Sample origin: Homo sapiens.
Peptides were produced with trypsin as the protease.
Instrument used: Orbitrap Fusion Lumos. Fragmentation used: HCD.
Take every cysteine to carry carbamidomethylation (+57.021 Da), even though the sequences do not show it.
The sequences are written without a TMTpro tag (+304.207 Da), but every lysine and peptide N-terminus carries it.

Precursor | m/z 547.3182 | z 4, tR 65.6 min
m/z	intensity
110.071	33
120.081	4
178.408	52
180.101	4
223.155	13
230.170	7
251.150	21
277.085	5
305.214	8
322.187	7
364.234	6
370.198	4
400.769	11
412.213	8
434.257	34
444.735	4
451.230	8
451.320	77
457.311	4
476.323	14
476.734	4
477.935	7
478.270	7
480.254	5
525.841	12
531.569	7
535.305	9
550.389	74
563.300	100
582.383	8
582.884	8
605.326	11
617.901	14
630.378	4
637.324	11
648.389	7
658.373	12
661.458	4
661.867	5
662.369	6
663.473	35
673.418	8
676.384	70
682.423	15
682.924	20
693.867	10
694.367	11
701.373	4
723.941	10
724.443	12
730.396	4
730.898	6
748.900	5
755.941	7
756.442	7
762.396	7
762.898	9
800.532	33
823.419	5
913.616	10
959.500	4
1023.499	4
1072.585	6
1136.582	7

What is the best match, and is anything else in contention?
{"EELM[+15.9949]EALHLHLVK": 0.99}

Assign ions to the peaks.
m/z 110.071: imm. H
m/z 223.155: LH-CO internal
m/z 251.150: LH internal
m/z 277.085: M[+15.9949]E internal
m/z 305.214: tag ion
m/z 322.187: ALH internal
m/z 364.234: LHL internal
m/z 400.769: y4++
m/z 434.257: b1
m/z 451.230: EALH internal
m/z 451.320: y1
m/z 457.311: y5++
m/z 525.841: y6++
m/z 535.305: a2
m/z 550.389: y2
m/z 563.300: b2
m/z 582.383: y7++
m/z 582.884: y7++ iso1
m/z 617.901: y8++
m/z 637.324: b8++
m/z 648.389: a3
m/z 658.373: b3-H2O
m/z 663.473: y3
m/z 673.418: y9-H2O++
m/z 676.384: b3
m/z 682.423: y9++
m/z 682.924: y9++ iso1
m/z 693.867: b9++
m/z 694.367: b9++ iso1
m/z 723.941: y10-CH4SO++
m/z 724.443: y10-CH4SO++ iso1
m/z 755.941: y10++
m/z 756.442: y10++ iso1
m/z 762.396: b10++
m/z 762.898: b10++ iso1
m/z 800.532: y4
m/z 823.419: b4
m/z 913.616: y5
m/z 959.500: b6-CH4SO
m/z 1023.499: b6
m/z 1072.585: b7-CH4SO
m/z 1136.582: b7

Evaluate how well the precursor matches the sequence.
Calculated m/z 547.3179 implies an error of +0.5 ppm.

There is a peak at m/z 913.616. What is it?
What appears at m/z 913.616 is y5, namely the last 5 residues (LHLVK), charge 1+.

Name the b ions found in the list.
b1, b2, b3, b4, b6, b7, b8, b9 and b10.

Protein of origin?
Tumor necrosis factor alpha-induced protein 2 (TNFAIP2, Q03169), residues 515 to 527.